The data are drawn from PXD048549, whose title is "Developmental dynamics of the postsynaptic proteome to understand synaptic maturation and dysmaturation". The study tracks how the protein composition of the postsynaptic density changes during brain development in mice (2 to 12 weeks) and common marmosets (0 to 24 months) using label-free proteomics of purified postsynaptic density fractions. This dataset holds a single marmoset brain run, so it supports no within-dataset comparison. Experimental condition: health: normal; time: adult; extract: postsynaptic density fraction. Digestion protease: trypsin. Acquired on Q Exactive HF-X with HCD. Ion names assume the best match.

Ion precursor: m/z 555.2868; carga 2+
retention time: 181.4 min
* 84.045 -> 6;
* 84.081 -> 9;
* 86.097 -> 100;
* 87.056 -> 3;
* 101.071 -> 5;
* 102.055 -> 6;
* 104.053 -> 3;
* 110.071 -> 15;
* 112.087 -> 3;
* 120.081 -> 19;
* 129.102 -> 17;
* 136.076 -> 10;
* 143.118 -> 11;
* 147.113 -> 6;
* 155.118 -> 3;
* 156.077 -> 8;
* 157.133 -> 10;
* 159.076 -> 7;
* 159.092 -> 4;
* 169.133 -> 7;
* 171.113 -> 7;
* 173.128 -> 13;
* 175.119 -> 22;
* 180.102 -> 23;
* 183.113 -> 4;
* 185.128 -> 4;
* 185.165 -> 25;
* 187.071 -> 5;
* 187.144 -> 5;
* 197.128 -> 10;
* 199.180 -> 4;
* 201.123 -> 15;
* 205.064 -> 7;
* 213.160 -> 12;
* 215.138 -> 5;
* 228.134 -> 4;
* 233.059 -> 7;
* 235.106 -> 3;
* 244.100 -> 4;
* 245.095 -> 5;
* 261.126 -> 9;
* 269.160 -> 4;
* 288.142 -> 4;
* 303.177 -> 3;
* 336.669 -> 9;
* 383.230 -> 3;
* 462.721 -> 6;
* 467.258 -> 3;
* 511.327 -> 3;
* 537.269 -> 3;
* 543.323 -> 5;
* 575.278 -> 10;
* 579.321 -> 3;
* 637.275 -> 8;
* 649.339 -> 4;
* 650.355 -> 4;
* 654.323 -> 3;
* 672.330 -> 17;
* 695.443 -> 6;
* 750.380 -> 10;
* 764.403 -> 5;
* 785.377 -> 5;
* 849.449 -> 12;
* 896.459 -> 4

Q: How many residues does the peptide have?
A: It contains 9 residues.

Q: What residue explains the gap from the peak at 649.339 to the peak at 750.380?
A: With a residue mass of 101.048, threonine (T) matches the gap of 101.041.

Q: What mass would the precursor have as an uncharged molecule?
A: Neutral mass: 1108.559 Da; formula: (m/z − 1.00728) × 2.

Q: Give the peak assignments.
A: y1 (175.119); y5 (649.339); y6 (750.380); y7 (849.449); b2 (261.126); b2-CH4SO (197.128); imm. E-H2O (84.045); imm. L/I (86.097); imm. E (102.055); imm. M (104.053); imm. R-NH3 (112.087)

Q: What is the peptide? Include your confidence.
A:
* LM(ox)VTMLTER [0.98]